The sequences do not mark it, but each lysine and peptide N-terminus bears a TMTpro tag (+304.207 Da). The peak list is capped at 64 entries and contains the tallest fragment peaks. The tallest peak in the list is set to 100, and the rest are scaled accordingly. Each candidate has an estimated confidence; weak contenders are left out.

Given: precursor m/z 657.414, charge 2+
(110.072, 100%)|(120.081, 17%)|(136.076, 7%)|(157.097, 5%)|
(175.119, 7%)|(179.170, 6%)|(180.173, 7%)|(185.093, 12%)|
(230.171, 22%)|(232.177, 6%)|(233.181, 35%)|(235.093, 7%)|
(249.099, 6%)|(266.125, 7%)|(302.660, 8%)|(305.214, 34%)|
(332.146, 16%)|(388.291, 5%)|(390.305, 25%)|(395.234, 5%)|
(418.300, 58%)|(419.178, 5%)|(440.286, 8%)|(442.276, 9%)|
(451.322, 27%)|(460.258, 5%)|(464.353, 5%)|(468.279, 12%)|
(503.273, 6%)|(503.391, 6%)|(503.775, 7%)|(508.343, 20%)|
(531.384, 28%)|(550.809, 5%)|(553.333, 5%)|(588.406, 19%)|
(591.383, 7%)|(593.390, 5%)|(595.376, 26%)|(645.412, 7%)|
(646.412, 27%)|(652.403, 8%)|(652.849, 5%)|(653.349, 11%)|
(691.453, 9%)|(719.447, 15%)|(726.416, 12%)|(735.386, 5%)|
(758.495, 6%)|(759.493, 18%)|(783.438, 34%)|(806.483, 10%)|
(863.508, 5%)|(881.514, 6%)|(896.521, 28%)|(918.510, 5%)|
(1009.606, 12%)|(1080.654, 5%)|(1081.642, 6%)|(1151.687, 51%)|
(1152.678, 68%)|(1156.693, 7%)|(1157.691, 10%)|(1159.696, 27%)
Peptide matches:
1. LLGMSGK [very strong, 99%]
PTMs: only the fixed ones | Elemental formula: C46[13C]14H106N10[15N]4O15S | Calculated monoisotopic mass: 1312.8034 Da | Intensity explained: 36% | Protein: Nucleophosmin (Npm1, Q61937)
Annotated peaks:
whole tag: 305.214
a1: 390.305
b1: 418.300
y1: 451.322
a2: 503.391
y2: 508.343
b2: 531.384
b3: 588.406
y3: 595.376
a4: 691.453
b4: 719.447
y4: 726.416
y5: 783.438
b5: 806.483
b6: 863.508
y6: 896.521

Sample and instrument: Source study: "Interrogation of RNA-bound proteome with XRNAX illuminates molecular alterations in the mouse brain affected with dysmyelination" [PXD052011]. Sample: Mus musculus. Sample conditions: material: whole brain. The proteins underwent trypsin digestion. MS2 spectra: HCD, acquired on Q Exactive HF-X.